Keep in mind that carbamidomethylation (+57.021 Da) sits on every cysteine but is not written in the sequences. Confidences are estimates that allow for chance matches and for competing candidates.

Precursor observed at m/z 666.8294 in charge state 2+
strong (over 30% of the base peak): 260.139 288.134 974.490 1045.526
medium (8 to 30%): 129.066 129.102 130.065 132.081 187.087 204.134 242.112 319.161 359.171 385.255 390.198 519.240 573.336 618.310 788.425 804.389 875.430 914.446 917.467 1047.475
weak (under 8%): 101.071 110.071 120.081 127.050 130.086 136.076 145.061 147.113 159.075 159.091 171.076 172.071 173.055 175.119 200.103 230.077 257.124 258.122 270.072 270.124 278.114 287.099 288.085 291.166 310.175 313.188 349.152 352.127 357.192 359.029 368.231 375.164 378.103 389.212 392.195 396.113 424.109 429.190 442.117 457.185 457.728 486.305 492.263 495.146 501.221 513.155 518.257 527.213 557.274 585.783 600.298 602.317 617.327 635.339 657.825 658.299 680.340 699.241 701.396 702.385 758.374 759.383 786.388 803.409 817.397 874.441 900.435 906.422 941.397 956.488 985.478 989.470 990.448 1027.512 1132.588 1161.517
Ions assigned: y1 175.119; y3 385.255; y4 486.305; y5 573.336; y6 701.396; y7 788.425; y8 917.467; y9 974.490; y10 1045.526; b2 288.134; b3 359.171; y3-NH3 368.231; y8-NH3 900.435; y10-H2O 1027.512; b2-H2O 270.124; a2 260.139; precursor-H2O++ 657.825; internal AG 129.066; internal WA 258.122; imm Q 101.071; imm W 159.091
Possible identities:
* TWAGESQSTPLR [0.99]
Modifications: none
Elemental formula: C57H89N17O20
Theoretical neutral mass: 1331.6470 Da
Precursor mass error: -2.0 ppm
Precursor neutral mass: 1331.644 Da

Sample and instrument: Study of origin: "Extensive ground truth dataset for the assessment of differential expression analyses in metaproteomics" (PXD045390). A ground-truth metaproteomics dataset built to benchmark statistical methods for differential protein abundance. Six microbes were grown in biological quadruplicate under one or two conditions (temperature, light, medium, or closely related strains) and their peptides were mixed at defined ratios into three background matrices (mouse feces, sterile corn root, gnotobiotic mouse feces), giving 13 mixes of different complexity in quadruplicate; pure cultures were also measured. The proteins had been digested by trypsin. Data were collected with HCD fragmentation on Orbitrap Exploris 480.